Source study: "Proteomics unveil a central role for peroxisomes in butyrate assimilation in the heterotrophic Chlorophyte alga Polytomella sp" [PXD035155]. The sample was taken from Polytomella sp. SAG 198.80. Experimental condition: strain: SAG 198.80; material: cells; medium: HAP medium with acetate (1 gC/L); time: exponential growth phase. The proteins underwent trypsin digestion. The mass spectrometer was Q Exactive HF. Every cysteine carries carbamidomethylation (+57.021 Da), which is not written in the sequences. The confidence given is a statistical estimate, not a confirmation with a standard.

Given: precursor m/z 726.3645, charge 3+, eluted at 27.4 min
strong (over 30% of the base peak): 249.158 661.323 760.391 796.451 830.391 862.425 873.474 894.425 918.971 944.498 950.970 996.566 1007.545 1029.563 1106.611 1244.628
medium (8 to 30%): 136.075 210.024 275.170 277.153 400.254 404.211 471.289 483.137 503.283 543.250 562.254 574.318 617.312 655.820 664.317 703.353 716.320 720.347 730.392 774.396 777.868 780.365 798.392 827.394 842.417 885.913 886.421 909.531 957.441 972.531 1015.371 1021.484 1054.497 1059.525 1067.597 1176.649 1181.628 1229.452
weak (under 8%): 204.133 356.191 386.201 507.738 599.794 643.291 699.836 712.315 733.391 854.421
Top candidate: LYIQARPM(ox)EDGLAEAVEAGK [99%]
Elemental formula: C94H153N25O32S
Mass error: -5.4 ppm
Explained intensity: 33%
Bond coverage: 12 of 19
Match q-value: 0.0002
From protein: Elongation factor Tu, chloroplastic (PPAR00522_LOCUS3207, A0A6U0UDS7)
Location: 589-608
Stretches of unproven order: L1-Y2, A5-E9, G11-L12, G19-K20
Peak assignments: 204.133 -> y2; 275.170 -> y3; 404.211 -> y4; 503.283 -> y5; 574.318 -> y6; 703.353 -> y7; 774.396 -> y8; 944.498 -> y10; 1059.525 -> y11; 830.391 -> y16++; 894.425 -> y17++; 950.970 -> y18++; 277.153 -> b2; 386.201 -> y4-H2O; 862.425 -> y17-CH4SO++; 885.913 -> y17-NH3++; 918.971 -> y18-CH4SO++; 249.158 -> a2; 136.075 -> imm Y; 886.421 -> y17-NH3++ isotope